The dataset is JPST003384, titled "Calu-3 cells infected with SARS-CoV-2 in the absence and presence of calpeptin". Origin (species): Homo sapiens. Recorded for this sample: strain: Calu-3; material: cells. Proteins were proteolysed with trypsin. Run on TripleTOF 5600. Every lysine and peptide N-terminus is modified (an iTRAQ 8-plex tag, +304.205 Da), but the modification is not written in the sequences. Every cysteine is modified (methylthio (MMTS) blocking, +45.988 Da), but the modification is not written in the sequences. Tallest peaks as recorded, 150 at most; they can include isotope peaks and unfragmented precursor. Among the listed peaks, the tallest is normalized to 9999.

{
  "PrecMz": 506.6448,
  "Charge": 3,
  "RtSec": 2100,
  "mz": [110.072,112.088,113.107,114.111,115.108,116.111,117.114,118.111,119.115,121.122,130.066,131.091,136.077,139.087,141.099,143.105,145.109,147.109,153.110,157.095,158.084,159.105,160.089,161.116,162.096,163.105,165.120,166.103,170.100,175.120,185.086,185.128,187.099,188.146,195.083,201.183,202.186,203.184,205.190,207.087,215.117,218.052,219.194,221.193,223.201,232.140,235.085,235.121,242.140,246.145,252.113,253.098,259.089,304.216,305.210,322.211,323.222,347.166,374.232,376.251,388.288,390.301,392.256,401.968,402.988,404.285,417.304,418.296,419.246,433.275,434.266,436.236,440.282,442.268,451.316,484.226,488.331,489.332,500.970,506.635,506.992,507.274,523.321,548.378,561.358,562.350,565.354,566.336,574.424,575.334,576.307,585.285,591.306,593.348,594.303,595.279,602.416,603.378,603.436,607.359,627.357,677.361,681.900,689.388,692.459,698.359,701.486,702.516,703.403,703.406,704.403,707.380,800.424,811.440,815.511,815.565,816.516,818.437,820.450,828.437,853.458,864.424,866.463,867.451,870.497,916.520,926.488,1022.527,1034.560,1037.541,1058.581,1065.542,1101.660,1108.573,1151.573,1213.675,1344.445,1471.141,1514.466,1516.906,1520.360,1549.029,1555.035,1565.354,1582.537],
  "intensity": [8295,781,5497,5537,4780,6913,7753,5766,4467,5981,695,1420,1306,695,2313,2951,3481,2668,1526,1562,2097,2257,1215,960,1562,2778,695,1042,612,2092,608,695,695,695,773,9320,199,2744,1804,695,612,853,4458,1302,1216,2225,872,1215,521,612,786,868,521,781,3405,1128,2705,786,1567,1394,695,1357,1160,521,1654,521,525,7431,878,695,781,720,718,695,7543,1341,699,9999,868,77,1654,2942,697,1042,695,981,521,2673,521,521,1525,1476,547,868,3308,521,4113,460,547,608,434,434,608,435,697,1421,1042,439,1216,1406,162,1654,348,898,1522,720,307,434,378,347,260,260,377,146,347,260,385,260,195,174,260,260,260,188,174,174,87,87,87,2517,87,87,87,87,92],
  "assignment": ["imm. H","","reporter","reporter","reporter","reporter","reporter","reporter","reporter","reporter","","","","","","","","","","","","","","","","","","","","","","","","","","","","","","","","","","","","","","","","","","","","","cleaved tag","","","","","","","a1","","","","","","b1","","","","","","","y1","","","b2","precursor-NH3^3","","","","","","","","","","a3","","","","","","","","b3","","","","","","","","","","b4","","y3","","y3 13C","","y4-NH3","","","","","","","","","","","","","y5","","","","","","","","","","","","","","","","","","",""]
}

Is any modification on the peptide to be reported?
Nope.

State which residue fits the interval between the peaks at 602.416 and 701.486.
The interval measures 99.070 and matches valine (V), residue mass 99.068.

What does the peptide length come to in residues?
8 residues in total.

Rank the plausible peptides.
1. IAIVNHDK, probability 99%

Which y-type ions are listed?
y1, y3 and y5.

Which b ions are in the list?
b1, b2, b3 and b4.

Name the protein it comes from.
ATP-binding cassette sub-family E member 1 (ABCE1, P61221), residues 8 to 15.

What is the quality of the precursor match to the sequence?
By calculation the m/z is 506.6468, which means an error of -4.0 ppm.